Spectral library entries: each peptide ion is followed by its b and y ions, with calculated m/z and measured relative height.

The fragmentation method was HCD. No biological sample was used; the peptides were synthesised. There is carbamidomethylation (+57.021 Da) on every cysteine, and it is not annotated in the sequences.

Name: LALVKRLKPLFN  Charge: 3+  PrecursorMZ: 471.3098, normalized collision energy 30
[133.061, 26] [y1] [185.128, 28] [b2] [280.129, 12] [y2] [298.213, 4] [b3] [444.277, 3] [y7++]
[461.832, 2] [b8++] [490.266, 16] [y4] [508.324, 6] [y8++] [510.358, 10] [b9++] [557.858, 23] [y9++]
[566.900, 5] [b10++] [614.400, 84] [y10++] [640.434, 14] [b11++] [649.919, 100] [y11++] [731.445, 5] [y6]
[922.656, 2] [b8] [1019.709, 3] [b9]

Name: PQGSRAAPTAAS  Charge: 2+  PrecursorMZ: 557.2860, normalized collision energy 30
[106.050, 6] [y1] [177.087, 20] [y2] [226.119, 19] [b2] [248.124, 3] [y3] [283.140, 2] [b3]
[334.677, 7] [b7++] [383.204, 9] [b8++] [433.728, 41] [b9++] [446.225, 15] [y5] [469.246, 100] [b10++]
[504.765, 56] [b11++] [526.273, 2] [b5] [597.310, 2] [b6] [668.347, 30] [b7] [744.400, 2] [y8]
[765.400, 1] [b8] [831.432, 2] [y9] [866.448, 10] [b9] [888.453, 25] [y10] [937.485, 33] [b10]
[1008.522, 3] [b11] [1016.512, 9] [y11]

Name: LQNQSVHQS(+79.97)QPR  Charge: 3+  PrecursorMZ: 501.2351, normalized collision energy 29
[175.119, 5] [y1] [242.150, 44] [b2] [272.172, 28] [y2] [400.230, 10] [y3] [416.677, 17] [y6++]
[509.727, 23] [y8++] [630.778, 100] [y10++] [694.807, 5] [y11++] [832.346, 25] [y6] [931.415, 5] [y7]
[1018.447, 11] [y8]

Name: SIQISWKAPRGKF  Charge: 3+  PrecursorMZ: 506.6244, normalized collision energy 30
[166.086, 14] [y1] [201.123, 24] [b2] [294.181, 3] [y2] [329.182, 16] [b3] [338.200, 2] [y6++]
[402.248, 7] [y7++] [442.266, 3] [b4] [495.288, 8] [y8++] [538.804, 42] [y9++] [595.346, 50] [y10++]
[604.357, 18] [y5] [659.375, 100] [y11++] [675.394, 19] [y6] [676.893, 3] [b12++] [803.489, 12] [y7]
[989.568, 4] [y8] [1076.600, 11] [y9]

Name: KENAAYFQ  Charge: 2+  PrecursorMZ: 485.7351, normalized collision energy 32
[147.076, 100] [y1] [294.145, 37] [y2] [443.225, 13] [b4] [514.262, 36] [b5] [677.325, 86] [b6]
[824.394, 20] [b7]

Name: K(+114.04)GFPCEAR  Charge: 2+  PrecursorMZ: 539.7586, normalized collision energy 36
[175.119, 9] [y1] [246.156, 16] [y2] [300.167, 8] [b2] [316.645, 8] [y5++] [375.199, 2] [y3]
[447.235, 19] [b3] [535.229, 8] [y4] [632.282, 100] [y5] [779.350, 27] [y6] [836.372, 54] [y7]